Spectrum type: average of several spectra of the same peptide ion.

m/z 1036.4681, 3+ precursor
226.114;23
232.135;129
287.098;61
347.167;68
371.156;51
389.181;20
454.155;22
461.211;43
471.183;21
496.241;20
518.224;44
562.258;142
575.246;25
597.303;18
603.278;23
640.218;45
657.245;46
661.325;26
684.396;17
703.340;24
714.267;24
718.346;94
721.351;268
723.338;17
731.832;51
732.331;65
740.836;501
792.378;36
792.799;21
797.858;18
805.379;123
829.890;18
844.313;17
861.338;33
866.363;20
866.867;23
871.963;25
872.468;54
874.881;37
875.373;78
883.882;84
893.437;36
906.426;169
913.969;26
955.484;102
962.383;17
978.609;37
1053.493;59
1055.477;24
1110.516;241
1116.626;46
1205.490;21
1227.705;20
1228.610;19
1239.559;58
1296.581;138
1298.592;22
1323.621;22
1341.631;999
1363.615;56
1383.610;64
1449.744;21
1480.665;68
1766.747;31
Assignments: y(14)-H2O = 1341.631, b(3) = 287.098, PSGE internal = 371.156, b(7) = 657.245, b(7)-NH3 = 640.218, b(18)²⁺ = 874.881, b(9) = 861.338, PSGEGF internal = 575.246, b(8) = 714.267, b(18)-NH3²⁺ M+1 = 866.867, b(5)-NH3 = 454.155, b(13) = 1205.490, b(5) = 471.183, b(18)-NH3²⁺ = 866.363, b(10) = 962.383, b(9)-NH3 = 844.313
Proposed peptide: N(+0.98)GNPSGEGFTSGVTNN(+0.98)GRDALRQN(+0.98)GDGVGGSI - low, 40%; alternatively NGN(+0.98)PSGEGFTSGVTNN(+0.98)GRDALRQN(+0.98)GDGVGGSI - very low, 20%; alternatively N(+0.98)GNPSGEGFTSGVTN(+0.98)NGRDALRQN(+0.98)GDGVGGSI - very low, 10%; alternatively NGN(+0.98)PSGEGFTSGVTN(+0.98)NGRDALRQN(+0.98)GDGVGGSI - very low, 5%; alternatively something else - very low, 25%

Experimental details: The sample was obtained from Escherichia coli. Fragmentation by HCD.